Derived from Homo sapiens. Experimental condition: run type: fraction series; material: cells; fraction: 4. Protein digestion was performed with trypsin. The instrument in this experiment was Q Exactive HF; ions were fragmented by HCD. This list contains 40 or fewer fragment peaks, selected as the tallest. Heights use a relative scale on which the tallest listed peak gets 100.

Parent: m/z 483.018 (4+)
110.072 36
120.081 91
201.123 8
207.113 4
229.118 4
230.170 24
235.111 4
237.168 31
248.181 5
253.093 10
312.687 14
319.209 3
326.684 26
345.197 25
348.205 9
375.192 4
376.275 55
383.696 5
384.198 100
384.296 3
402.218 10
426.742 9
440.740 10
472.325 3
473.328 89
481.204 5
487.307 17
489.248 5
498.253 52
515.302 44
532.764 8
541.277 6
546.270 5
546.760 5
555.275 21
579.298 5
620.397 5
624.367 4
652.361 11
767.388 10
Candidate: [TMT6plex]-N[Deamidated]GIHDLDNISFPK[TMT6plex]
P(correct): 99%
Chemical formula: C81[13C]8H139N19[15N]2O26; Explained intensity: 90%; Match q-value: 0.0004; Protein match: Proteasome subunit beta type-2 (PSMB2, P49721); Taxon: Homo sapiens; Stretches of unproven order: I9-S10
Peaks accounted for:
110.072 36 imm(H)
120.081 91 imm(F)
201.123 8 internal IS
207.113 4 unassigned
229.118 4 internal DL
230.170 24 tag ion
235.111 4 unassigned
237.168 31 y2²⁺
248.181 5 unassigned
253.093 10 internal HD
312.687 14 unassigned
319.209 3 unassigned
326.684 26 b4²⁺
345.197 25 b1
348.205 9 unassigned
375.192 4 b5-H2O²⁺
376.275 55 y1
383.696 5 unassigned
384.198 100 b5²⁺
384.296 3 unassigned
402.218 10 b2
426.742 9 unassigned
440.740 10 b6²⁺
472.325 3 unassigned
473.328 89 y2
481.204 5 internal HDLD
487.307 17 a3
489.248 5 b7-H2O²⁺
498.253 52 b7²⁺
515.302 44 b3
532.764 8 unassigned
541.277 6 unassigned
546.270 5 b8-H2O²⁺
546.760 5 b8-NH3²⁺
555.275 21 b8²⁺
579.298 5 unassigned
620.397 5 y3
624.367 4 a4
652.361 11 b4
767.388 10 b5